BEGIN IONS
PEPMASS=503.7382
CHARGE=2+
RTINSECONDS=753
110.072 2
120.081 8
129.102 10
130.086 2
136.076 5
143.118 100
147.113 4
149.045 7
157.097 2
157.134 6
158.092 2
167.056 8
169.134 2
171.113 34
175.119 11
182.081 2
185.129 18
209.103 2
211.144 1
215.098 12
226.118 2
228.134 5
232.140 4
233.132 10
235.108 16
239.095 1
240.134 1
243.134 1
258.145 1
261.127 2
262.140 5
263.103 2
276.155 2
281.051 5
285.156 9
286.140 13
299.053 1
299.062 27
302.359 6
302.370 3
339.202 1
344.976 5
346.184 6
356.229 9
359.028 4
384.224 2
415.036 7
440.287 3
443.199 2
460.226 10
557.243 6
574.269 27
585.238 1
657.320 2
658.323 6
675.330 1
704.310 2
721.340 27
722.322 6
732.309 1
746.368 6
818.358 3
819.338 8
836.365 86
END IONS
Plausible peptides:
#1 AVDFNNNGR: 99%
Calculated mass: 1005.4628 Da; Mass error: -1.0 ppm; Backbone bonds with an ion: 7 of 8; Neutral mass: 1005.462 Da; Order not shown by the fragments: A1-V2
Assigned peaks:
imm F	120.081
a2	143.118
y1-NH3	158.092
b2	171.113
y1	175.119
y2	232.140
internal DF-CO	235.108
a3	258.145
internal DF	263.103
b3	286.140
y3	346.184
y4-NH3	443.199
y4	460.226
y5-NH3	557.243
y5	574.269
y6-NH3	704.310
y6	721.340
y7-H2O	818.358
y7-NH3	819.338
y7	836.365

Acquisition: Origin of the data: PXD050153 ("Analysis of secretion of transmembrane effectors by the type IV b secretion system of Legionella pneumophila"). Derived from Legionella pneumophila. The study asks how transmembrane-domain effectors of Legionella pneumophila are secreted by the type IVb (Dot/Icm) secretion system. Bacterial crude membranes were separated on a sucrose density gradient into 12 fractions, and fractions were analysed by in-gel digestion and LC-MS/MS to profile effector localisation. Some inner membrane samples were urea-extracted before analysis. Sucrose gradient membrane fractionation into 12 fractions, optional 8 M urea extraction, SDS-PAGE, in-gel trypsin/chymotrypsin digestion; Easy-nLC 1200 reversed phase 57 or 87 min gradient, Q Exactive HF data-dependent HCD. The digestion used trypsin. MS2 fragmentation method: HCD.